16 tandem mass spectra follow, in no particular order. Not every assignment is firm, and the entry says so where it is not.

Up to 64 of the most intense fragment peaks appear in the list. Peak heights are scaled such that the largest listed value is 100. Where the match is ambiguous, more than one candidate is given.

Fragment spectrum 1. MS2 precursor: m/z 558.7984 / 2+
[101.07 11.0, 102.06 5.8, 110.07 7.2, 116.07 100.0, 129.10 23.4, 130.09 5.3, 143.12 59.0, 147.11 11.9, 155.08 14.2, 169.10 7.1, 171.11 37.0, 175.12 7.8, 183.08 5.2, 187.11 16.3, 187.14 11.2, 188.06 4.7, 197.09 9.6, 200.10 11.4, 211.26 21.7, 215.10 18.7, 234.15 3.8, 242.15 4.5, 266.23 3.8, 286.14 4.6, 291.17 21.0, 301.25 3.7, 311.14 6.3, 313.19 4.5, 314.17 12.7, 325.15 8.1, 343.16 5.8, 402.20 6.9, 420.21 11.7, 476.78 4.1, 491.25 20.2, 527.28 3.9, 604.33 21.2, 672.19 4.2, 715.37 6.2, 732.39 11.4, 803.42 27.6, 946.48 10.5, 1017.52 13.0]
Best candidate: unidentified

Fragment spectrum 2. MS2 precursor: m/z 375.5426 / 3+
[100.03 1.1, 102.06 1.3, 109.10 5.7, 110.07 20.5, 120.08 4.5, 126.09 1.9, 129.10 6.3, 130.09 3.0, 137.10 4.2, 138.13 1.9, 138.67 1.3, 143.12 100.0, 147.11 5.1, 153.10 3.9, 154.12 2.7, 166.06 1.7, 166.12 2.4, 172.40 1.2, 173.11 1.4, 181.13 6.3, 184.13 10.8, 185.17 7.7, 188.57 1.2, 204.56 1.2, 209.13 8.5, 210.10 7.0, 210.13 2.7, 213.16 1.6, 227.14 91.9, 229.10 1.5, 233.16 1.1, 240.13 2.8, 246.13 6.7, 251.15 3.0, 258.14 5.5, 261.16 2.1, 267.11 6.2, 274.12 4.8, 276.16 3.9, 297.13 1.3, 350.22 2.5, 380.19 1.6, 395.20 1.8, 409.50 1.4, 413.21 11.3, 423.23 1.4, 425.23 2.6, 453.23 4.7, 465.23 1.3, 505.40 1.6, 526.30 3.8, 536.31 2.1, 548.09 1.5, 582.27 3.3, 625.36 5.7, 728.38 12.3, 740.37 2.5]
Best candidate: not identified

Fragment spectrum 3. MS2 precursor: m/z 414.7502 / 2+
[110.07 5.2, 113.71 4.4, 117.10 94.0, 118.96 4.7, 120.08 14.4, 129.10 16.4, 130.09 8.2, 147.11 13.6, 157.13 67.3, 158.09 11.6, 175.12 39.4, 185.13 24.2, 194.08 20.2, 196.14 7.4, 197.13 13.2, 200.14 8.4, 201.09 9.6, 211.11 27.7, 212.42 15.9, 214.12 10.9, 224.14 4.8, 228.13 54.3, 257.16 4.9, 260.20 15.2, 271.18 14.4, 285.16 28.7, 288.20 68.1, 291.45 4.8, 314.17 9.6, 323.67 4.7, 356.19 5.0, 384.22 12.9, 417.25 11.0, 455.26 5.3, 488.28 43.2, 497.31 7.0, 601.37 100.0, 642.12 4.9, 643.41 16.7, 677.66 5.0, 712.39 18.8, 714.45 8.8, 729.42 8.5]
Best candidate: VQLAEIR
Confidence: 0.98
Peak identities: y1 at 175.12; y2 at 288.20; y3 at 417.25; y4 at 488.28; y5 at 601.37; y6 at 729.42; b2 at 228.13; y1-17 at 158.09; y2-17 at 271.18; y6-17 at 712.39; b2-17 at 211.11; a2 at 200.14; int. LA-28 at 157.13; int. LA at 185.13; int. AE at 201.09; int. LAE at 314.17

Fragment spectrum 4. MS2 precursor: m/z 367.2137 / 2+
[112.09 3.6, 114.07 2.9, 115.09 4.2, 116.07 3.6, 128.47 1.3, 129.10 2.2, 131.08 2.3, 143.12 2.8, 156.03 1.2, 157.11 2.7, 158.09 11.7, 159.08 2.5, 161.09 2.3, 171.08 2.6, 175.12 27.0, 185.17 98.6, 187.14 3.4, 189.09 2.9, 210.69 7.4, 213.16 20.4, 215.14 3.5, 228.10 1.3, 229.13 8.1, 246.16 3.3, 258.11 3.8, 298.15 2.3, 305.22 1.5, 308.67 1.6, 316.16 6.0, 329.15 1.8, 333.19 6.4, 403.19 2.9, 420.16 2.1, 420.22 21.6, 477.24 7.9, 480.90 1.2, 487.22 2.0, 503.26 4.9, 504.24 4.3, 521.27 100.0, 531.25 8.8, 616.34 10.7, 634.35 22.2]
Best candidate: no peptide assigned

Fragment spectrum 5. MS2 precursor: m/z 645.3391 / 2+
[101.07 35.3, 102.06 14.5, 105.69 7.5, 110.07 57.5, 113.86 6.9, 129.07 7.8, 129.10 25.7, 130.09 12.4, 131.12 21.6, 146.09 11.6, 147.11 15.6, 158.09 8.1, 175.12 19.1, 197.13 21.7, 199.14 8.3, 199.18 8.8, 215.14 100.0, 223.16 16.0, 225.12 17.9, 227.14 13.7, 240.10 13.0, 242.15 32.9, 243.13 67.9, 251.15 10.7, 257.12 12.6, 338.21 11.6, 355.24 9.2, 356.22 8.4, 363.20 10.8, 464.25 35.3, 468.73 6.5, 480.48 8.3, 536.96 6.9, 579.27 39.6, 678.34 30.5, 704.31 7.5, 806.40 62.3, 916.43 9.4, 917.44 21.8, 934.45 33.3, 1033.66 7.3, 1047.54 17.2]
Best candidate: none found

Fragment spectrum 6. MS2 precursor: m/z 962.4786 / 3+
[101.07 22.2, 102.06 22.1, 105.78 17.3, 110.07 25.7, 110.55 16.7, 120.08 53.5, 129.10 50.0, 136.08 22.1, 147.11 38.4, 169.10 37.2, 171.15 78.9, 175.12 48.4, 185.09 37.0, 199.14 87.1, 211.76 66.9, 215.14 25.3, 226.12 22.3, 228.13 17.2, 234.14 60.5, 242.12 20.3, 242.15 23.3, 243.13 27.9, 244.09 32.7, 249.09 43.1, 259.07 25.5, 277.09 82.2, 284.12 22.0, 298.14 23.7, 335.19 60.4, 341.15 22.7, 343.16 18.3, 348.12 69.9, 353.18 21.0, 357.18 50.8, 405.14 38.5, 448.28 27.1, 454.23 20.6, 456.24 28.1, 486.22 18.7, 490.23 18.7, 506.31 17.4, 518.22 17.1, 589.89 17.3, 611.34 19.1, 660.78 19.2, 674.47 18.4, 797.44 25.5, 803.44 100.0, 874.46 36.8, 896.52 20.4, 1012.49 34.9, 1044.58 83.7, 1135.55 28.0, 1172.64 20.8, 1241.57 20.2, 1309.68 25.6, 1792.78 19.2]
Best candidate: VVINELEVVNSPGFM(ox)TQSQDAYLTSK
Confidence: 0.90
Peak identities: y1 at 147.11; y2 at 234.14; y3 at 335.19; y4 at 448.28; y5 at 611.34; y9 at 1012.49; b2 at 199.14; b7 at 797.44; b8 at 896.52; y1-18 at 129.10; y8-18^2+ at 454.23; a2 at 171.15; int. INE at 357.18; int. VINE at 456.24; int. NELE at 486.22; Q immonium at 101.07; E immonium at 102.06; F immonium at 120.08; Y immonium at 136.08

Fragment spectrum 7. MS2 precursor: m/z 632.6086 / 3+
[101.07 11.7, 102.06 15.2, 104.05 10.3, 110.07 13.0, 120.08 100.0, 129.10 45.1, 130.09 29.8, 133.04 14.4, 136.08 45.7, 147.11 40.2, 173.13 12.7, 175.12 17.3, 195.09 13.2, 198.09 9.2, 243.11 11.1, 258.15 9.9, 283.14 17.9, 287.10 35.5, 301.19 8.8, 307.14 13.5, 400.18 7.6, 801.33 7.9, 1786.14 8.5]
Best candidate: unidentified

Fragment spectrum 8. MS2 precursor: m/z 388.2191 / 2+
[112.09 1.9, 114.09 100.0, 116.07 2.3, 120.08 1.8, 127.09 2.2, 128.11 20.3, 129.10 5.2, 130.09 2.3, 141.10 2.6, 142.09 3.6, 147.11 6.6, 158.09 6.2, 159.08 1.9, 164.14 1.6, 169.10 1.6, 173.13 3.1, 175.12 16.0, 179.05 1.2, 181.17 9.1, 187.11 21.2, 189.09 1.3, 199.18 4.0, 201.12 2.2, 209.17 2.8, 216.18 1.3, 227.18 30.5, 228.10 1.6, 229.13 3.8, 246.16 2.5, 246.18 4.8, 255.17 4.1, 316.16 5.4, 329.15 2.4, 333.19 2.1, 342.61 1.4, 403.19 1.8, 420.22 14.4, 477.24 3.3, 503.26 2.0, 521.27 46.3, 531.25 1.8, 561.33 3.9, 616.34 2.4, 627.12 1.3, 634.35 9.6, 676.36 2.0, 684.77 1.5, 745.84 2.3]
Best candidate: VTDTLAR
Confidence: 0.45
Next best: something unlisted - 0.55
Peak identities: y1 at 175.12; y2 at 246.16; y6 at 676.36; b2 at 201.12; b3 at 316.16; y1-17 at 158.09; y2-17 at 229.13; a2 at 173.13; R-17 immonium at 112.09

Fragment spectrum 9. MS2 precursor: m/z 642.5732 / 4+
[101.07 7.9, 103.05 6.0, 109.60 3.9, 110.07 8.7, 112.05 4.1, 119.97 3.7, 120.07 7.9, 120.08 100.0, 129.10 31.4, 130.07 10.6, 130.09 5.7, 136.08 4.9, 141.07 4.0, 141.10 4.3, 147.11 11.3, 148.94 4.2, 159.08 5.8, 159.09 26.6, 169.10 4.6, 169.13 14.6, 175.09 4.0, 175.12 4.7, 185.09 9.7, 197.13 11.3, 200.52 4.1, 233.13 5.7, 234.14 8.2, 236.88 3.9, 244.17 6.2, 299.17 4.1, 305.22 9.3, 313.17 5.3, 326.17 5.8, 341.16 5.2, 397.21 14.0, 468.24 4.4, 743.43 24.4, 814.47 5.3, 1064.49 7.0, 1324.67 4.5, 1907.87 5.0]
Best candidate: M(ox)LGHTTHAQAPGWFTTAPVEAISK
Confidence: 0.60
Next best: something unlisted - 0.40
Peak identities: y1 at 147.11; y2 at 234.14; y7 at 743.43; y8 at 814.47; b10 at 1064.49; y1-18 at 129.10; y1-17 at 130.09; b2-64 at 197.13; a2 at 233.13; int. AP-28 at 141.10; int. AP at 169.10; int. PVE at 326.17; int. APVE at 397.21; Q immonium at 101.07; H immonium at 110.07; F immonium at 120.08; W immonium at 159.09

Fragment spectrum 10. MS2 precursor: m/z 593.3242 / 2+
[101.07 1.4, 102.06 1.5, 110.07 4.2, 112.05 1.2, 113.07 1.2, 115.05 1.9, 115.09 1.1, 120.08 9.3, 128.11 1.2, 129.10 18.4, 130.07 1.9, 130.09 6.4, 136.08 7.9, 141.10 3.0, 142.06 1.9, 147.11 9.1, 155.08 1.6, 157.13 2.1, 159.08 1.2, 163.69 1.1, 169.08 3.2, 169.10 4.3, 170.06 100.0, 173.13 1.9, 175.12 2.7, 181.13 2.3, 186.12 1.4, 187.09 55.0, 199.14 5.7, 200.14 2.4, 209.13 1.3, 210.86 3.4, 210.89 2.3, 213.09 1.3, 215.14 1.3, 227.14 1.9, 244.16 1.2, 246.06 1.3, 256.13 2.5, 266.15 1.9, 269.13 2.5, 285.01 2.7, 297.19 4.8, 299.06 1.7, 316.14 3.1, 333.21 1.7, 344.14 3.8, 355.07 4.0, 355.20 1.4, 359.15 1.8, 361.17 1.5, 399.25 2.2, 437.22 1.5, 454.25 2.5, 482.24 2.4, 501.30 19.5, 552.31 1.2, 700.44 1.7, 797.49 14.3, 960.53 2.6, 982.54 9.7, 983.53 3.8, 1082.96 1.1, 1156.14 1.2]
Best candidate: no peptide assigned

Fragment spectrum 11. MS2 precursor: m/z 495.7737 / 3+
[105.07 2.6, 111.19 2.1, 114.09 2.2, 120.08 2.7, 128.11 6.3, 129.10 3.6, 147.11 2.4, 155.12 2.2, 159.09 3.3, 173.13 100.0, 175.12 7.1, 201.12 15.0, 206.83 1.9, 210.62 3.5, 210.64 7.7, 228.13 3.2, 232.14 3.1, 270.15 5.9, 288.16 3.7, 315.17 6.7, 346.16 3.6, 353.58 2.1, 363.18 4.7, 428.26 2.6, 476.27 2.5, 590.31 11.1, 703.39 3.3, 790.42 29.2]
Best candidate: unidentified

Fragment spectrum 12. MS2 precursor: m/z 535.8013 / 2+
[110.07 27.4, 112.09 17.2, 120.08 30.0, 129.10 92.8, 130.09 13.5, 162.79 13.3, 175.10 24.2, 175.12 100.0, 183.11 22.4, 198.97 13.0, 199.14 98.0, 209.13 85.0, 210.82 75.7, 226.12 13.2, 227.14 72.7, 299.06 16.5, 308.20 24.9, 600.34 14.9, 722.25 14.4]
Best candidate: no confident match

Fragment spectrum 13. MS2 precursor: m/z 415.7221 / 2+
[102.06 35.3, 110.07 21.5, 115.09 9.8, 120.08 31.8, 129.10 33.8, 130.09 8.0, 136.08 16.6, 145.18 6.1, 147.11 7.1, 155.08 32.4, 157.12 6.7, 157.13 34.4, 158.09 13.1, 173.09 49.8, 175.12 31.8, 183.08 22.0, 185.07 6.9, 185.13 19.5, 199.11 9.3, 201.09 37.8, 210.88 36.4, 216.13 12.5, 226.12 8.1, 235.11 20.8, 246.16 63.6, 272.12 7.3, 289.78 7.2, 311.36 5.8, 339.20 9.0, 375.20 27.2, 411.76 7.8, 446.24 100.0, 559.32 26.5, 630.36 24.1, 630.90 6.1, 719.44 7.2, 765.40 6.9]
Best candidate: EAALAEAR
Confidence: 0.95
Peak identities: y1 at 175.12; y2 at 246.16; y3 at 375.20; y4 at 446.24; y5 at 559.32; y6 at 630.36; b2 at 201.09; b3 at 272.12; y1-17 at 158.09; b2-18 at 183.08; a1 at 102.06; a2 at 173.09; int. AL-28 at 157.13; int. AL at 185.13

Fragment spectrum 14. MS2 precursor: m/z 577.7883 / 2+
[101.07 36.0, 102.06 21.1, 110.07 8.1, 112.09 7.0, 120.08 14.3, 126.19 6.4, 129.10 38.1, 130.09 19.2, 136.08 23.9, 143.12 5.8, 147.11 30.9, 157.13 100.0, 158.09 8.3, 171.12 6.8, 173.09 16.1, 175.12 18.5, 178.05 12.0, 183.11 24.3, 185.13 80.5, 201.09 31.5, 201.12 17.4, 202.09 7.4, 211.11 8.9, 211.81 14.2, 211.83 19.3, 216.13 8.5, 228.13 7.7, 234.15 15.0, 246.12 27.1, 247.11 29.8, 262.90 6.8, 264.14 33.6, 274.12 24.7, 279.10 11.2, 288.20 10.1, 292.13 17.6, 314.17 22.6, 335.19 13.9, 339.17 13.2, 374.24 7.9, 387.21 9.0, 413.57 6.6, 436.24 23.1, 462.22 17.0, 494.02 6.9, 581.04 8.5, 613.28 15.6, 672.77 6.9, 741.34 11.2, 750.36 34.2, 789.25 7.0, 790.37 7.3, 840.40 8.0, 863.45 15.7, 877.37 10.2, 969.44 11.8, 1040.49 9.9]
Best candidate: none found

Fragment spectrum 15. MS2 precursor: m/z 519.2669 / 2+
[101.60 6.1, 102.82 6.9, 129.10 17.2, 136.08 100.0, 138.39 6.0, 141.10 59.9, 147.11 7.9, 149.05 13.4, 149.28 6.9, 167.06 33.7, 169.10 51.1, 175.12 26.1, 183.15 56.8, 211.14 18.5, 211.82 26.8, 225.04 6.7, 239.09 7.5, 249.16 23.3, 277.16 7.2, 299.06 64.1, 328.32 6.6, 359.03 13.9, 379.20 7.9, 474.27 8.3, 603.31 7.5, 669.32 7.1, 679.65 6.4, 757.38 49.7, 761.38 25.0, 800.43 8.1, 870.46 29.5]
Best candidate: none found

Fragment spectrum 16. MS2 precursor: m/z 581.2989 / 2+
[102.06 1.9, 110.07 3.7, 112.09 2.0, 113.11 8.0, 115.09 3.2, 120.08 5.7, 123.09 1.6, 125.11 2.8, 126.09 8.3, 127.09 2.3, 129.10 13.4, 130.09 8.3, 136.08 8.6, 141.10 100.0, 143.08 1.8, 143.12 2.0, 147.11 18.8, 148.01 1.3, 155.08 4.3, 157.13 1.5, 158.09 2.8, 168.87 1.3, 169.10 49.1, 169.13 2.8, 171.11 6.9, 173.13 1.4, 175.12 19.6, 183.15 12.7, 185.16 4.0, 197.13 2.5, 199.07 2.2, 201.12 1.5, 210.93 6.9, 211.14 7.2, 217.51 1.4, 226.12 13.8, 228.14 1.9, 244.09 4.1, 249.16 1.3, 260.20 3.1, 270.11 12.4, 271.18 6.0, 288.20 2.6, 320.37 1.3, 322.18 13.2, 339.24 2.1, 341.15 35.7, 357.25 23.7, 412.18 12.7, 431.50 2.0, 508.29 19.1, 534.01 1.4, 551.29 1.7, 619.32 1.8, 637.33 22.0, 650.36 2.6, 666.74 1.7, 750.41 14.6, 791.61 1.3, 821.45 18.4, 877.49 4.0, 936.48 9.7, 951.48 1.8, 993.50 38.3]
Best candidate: not identified

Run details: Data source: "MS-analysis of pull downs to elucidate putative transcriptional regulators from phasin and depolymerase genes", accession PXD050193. Origin (species): Cupriavidus necator H16. Biotinylated promoter DNA on streptavidin magnetic beads pulled down proteins from French-press lysates. Eluates were separated by SDS-PAGE, then in-gel reduced, alkylated and trypsin-digested, and desalted on C18 StageTips. Analysis used a 50 cm C18 nanoLC column on a Q Exactive HF, DDA top10 HCD. Peptides were produced with trypsin as the protease. MS used: Q Exactive HF. Processing: isotope clusters collapsed and converted to charge 1; other peaks left as measured.